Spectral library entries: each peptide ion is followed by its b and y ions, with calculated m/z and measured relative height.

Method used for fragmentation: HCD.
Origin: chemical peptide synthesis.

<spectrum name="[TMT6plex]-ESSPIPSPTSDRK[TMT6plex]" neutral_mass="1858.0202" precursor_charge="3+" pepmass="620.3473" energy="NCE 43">
<mz_array>266.6920 324.2055 359.2128 367.7216 376.2757 418.2454 446.2448 466.7718 510.2878 532.3768 533.2769 558.8141 615.3562 630.3297 647.4038 663.8826 707.3986 734.4358 742.3831 743.4137 750.9146 835.4835 840.4664 927.4985 932.5363 1019.5683 1116.6211 1229.7051 1326.7579</mz_array>
<intensity_array>28 2 35 2 31 8 28 10 3 17 100 37 3 6 1 7 3 2 4 30 4 2 1 3 8 4 28 2 3</intensity_array>
<ion>"y2^2" "y3^2" "b1" "y4^2" "y1" "y5^2" "b2" "y6^2" "y7^2" "y2" "b3" "y8^2" "y9^2" "b4" "y3" "y10^2" "y11^2" "y4" "b12^2" "b5" "y12^2" "y5" "b6" "b7" "y6" "y7" "y8" "y9" "y10"</ion>
</spectrum>

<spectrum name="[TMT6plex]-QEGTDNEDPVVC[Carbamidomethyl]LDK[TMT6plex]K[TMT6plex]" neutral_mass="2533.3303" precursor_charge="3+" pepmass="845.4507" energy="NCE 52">
<mz_array>358.2288 367.2704 376.2757 487.2714 544.2928 645.3405 733.5336 760.3675 874.4104 1003.4530 1118.4800</mz_array>
<intensity_array>100 5 39 69 35 17 14 57 17 6 13</intensity_array>
<ion>"b1" "y2^2" "y1" "b2" "b3" "b4" "y2" "b5" "b6" "b7" "b8"</ion>
</spectrum>

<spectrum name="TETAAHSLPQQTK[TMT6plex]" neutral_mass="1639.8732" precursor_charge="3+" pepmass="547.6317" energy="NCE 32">
<mz_array>231.0975 332.1452 376.2757 415.7503 477.3234 584.3378 605.3820 611.2784 655.3749 698.3104 705.8987 733.4406 811.3945 830.4933 1030.6094 1036.5059</mz_array>
<intensity_array>46 7 58 42 100 6 69 10 7 15 32 11 41 43 7 8</intensity_array>
<ion>"b2" "b3" "y1" "y5^2" "y2" "y8^2" "y3" "b6" "y10^2" "b7" "y11^2" "y4" "b8" "y5" "y7" "b10"</ion>
</spectrum>

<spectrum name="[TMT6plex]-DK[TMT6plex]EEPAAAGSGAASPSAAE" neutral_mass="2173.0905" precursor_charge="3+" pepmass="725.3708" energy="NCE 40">
<mz_array>148.0604 219.0975 290.1347 345.1971 351.7312 377.1667 416.2525 474.2195 480.7737 529.3001 561.2515 564.8187 600.3373 635.8558 664.3665 702.4550 707.8826 736.3933 771.9119 807.4304 831.4976 850.9464 960.5402 1128.6301 1199.6672 1270.7043 1327.7258</mz_array>
<intensity_array>27 20 3 9 2 2 9 19 37 12 2 58 100 59 47 2 31 95 60 18 5 5 11 5 6 2 2</intensity_array>
<ion>"y1" "y2" "y3" "b1" "b2^2" "y4" "b3^2" "y5" "b4^2" "b5^2" "y6" "b6^2" "b7^2" "b8^2" "b9^2" "b2" "b10^2" "b11^2" "b12^2" "b13^2" "b3" "b14^2" "b4" "b6" "b7" "b8" "b9"</ion>
</spectrum>